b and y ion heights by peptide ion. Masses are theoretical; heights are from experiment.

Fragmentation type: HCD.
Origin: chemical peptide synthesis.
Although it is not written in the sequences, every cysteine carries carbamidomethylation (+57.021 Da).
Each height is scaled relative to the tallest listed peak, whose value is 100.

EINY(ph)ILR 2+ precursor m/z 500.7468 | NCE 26
758.360  100.00 [y5]
379.683  64.99 [y5(2+)]
401.287  38.99 [y3]
644.317  38.99 [y4]
288.203  35.01 [y2]
175.119  26.00 [y1]
243.134  10.00 [b2]
436.225  8.00 [y6(2+)]
600.207  2.00 [b4]
871.444  2.00 [y6]
357.177  1.00 [b3]

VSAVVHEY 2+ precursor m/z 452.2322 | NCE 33
448.183  100.00 [y3]
804.389  38.99 [y7]
547.251  31.01 [y4]
187.108  27.00 [b2]
717.357  25.00 [y6]
258.145  18.99 [b3]
182.081  13.00 [y1]
646.320  13.00 [y5]
357.213  6.00 [b4]
311.124  3.00 [y2]
323.663  1.00 [y5(2+)]

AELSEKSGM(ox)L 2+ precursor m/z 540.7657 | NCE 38
201.087  100.00 [b2]
767.360  46.66 [y7]
551.286  23.33 [y5]
880.444  14.44 [y8]
680.328  12.22 [y6]
132.102  5.55 [y1]
279.137  5.55 [y2]
423.191  5.55 [y4]
314.171  4.44 [b3]
384.184  3.33 [y7(2+)]
336.159  2.22 [y3]
802.394  2.22 [b8]
401.203  1.11 [b4]

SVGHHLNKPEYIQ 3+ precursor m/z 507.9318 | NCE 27
147.076  100.00 [y1]
631.817  41.99 [b11(2+)]
668.344  35.01 [y11(2+)]
688.359  34.01 [b12(2+)]
187.108  21.00 [b2]
260.160  11.00 [y2]
518.247  9.00 [b5]
631.331  9.00 [b6]
745.374  8.00 [b7]
550.286  7.00 [b10(2+)]
571.304  7.00 [y9(2+)]
381.188  5.00 [b4]
244.129  3.00 [b3]
649.319  3.00 [y5]
873.469  3.00 [b8]
316.169  2.00 [b6(2+)]
437.238  2.00 [b8(2+)]
639.833  2.00 [y10(2+)]
717.878  2.00 [y12(2+)]
891.457  2.00 [y7]
1004.541  2.00 [y8]
1141.600  2.00 [y9]
373.191  1.00 [b7(2+)]

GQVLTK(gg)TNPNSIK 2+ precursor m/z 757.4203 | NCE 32
186.087  100.00 [b2]
1116.601  77.98 [y9]
285.156  64.99 [b3]
773.415  50.00 [y7]
558.325  49.00 [y5]
1229.685  49.00 [y10]
1015.553  37.01 [y8]
672.367  24.00 [y6]
558.804  18.01 [y9(2+)]
615.346  15.00 [y10(2+)]
1328.753  13.00 [y11]
147.113  11.00 [y1]
347.229  7.00 [y3]
398.240  7.00 [b4]
664.880  7.00 [y11(2+)]
499.287  6.00 [b5]
508.280  6.00 [y8(2+)]
260.197  5.00 [y2]
461.272  4.00 [y4]
741.425  4.00 [b6]
956.516  3.00 [b8]
842.473  2.00 [b7]
728.910  1.00 [y12(2+)]
1254.644  1.00 [b11]

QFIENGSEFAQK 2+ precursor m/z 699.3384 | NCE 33
147.113  100.00 [y1]
346.208  75.00 [y3]
880.416  75.00 [y8]
766.373  68.99 [y7]
276.134  64.99 [b2]
1009.458  60.01 [y9]
1122.543  56.01 [y10]
493.277  54.00 [y4]
275.171  37.99 [y2]
389.218  28.00 [b3]
709.352  18.99 [y6]
622.320  13.00 [y5]
1251.564  7.00 [b11]

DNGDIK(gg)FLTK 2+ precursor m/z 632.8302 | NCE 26
750.451  100.00 [y5]
1035.583  93.02 [y8]
508.313  62.99 [y4]
248.160  60.99 [y2]
863.535  45.00 [y6]
518.295  43.99 [y8(2+)]
230.077  40.99 [b2]
402.126  39.99 [b4]
147.113  38.99 [y1]
978.562  36.01 [y7]
575.317  35.01 [y9(2+)]
361.245  28.00 [y3]
757.348  20.00 [b6]
515.210  17.00 [b5]
1017.500  14.00 [b8]
1118.548  14.00 [b9]
287.099  13.00 [b3]
489.785  7.00 [y7(2+)]

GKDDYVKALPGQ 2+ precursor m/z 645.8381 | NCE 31
301.151  100.00 [y3]
990.525  45.00 [y9]
147.076  23.00 [y1]
186.124  22.00 [b2]
1105.552  15.00 [y10]
204.098  14.00 [y2]
613.367  12.00 [y6]
416.178  10.00 [b4]
877.441  9.00 [b8]
579.241  8.00 [b5]
678.309  8.00 [b6]
712.435  8.00 [y7]
414.235  7.00 [y4]
1144.600  7.00 [b11]
806.404  6.00 [b7]
875.499  4.00 [y8]
544.293  3.00 [b10(2+)]

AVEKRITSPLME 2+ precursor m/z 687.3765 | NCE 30
548.330  100.00 [b10(2+)]
613.850  71.00 [b11(2+)]
1095.652  70.02 [b10]
279.101  66.02 [y2]
489.238  37.01 [y4]
491.788  28.00 [b9(2+)]
885.515  27.00 [b8]
171.113  23.00 [b2]
148.060  18.01 [y1]
798.483  18.01 [b7]
1203.640  12.00 [y10]
602.324  10.00 [y10(2+)]
1226.693  10.00 [b11]
1074.598  9.00 [y9]
576.270  8.00 [y5]
443.261  7.00 [b8(2+)]
584.352  7.00 [b5]
946.503  7.00 [y8]
300.155  6.00 [b3]
537.802  6.00 [y9(2+)]
697.436  6.00 [b6]
651.858  4.00 [y11(2+)]

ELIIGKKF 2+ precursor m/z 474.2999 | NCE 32
592.382  100.00 [y5]
479.298  89.99 [y4]
243.134  79.98 [b2]
294.181  60.01 [y2]
705.466  58.98 [y6]
166.086  41.99 [y1]
353.237  17.00 [y6(2+)]
356.218  15.00 [b3]
422.276  12.00 [y3]
296.694  11.00 [y5(2+)]
391.760  8.00 [b7(2+)]
782.513  7.00 [b7]
409.779  6.00 [y7(2+)]
818.550  3.00 [y7]

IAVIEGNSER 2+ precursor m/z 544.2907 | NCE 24
691.301  100.00 [y6]
804.385  87.99 [y7]
185.128  83.01 [b2]
284.197  70.02 [b3]
562.258  58.01 [y5]
903.453  50.98 [y8]
452.230  37.99 [y8(2+)]
974.490  17.00 [y9]
397.281  14.00 [b4]
402.696  11.00 [y7(2+)]
526.324  9.00 [b5]
505.237  5.00 [y4]
487.749  4.00 [y9(2+)]
391.194  3.00 [y3]
175.119  2.00 [y1]
304.162  2.00 [y2]

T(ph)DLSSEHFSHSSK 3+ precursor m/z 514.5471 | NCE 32
566.755  100.00 [y10(2+)]
680.810  72.02 [y12(2+)]
623.297  50.98 [y11(2+)]
692.336  21.00 [y6]
523.239  20.00 [y9(2+)]
545.268  16.00 [y5]
147.113  12.00 [y1]
415.201  12.00 [y7(2+)]
829.395  12.00 [y7]
321.177  11.00 [y3]
234.145  10.00 [y2]
458.236  7.00 [y4]
1045.470  6.00 [y9]
1132.502  6.00 [y10]
479.723  5.00 [y8(2+)]
958.438  4.00 [y8]
346.672  3.00 [y6(2+)]

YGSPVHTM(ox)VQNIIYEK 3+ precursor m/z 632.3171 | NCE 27
866.440  100.00 [y15(2+)]
794.414  61.52 [y13(2+)]
837.930  58.25 [y14(2+)]
221.092  35.16 [b2]
696.353  23.07 [y11(2+)]
779.430  19.78 [y6]
552.303  17.58 [y4]
439.219  16.48 [y3]
308.124  13.18 [b3]
147.113  9.89 [y1]
672.324  8.79 [b12(2+)]
907.488  8.79 [y7]
615.782  7.69 [b11(2+)]
665.387  7.69 [y5]
745.887  6.59 [y12(2+)]
1006.557  6.59 [y8]
276.155  3.30 [y2]
558.761  3.30 [b10(2+)]
1153.592  3.30 [y9]
1254.640  3.30 [y10]
445.197  2.20 [b8(2+)]
627.824  2.20 [y10(2+)]
728.866  2.20 [b13(2+)]
742.352  2.20 [b7]

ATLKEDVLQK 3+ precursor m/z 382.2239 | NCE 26
731.393  100.00 [y6]
430.248  81.01 [y7(2+)]
486.790  75.98 [y8(2+)]
537.314  64.99 [y9(2+)]
388.255  54.98 [y3]
859.488  48.00 [y7]
658.341  38.99 [b6]
173.092  30.00 [b2]
147.113  29.00 [y1]
275.171  23.00 [y2]
602.351  23.00 [y5]
757.409  11.00 [b7]
543.314  5.00 [b5]
194.631  4.00 [y3(2+)]
244.166  1.00 [y4(2+)]